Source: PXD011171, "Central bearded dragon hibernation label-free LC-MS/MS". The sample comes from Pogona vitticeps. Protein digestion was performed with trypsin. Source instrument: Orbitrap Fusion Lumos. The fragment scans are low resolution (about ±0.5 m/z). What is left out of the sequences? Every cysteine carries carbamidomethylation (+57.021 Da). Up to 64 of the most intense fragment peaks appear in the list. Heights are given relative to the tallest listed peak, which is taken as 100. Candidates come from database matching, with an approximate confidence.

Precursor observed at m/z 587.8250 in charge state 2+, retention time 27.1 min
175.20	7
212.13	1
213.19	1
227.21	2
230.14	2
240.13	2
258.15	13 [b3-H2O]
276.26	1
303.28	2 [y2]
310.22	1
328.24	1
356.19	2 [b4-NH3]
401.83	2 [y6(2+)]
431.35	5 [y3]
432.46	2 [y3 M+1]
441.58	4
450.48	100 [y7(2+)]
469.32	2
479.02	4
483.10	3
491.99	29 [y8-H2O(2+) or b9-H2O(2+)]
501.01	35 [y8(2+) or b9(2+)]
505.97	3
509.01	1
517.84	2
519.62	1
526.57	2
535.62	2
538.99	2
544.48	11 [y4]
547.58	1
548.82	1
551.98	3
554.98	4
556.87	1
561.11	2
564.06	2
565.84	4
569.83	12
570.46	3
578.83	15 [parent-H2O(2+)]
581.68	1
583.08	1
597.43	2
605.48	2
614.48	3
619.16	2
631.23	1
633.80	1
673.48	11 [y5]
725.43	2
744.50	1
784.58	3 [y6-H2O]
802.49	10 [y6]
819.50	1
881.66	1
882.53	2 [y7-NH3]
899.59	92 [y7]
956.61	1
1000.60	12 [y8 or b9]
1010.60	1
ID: SSTPEEIKKR
ID confidence: very high
Next best: none
Monoisotopic mass: 1173.6354 Da; Share of listed intensity explained: 78%; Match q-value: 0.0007; Neutral mass: 1173.635 Da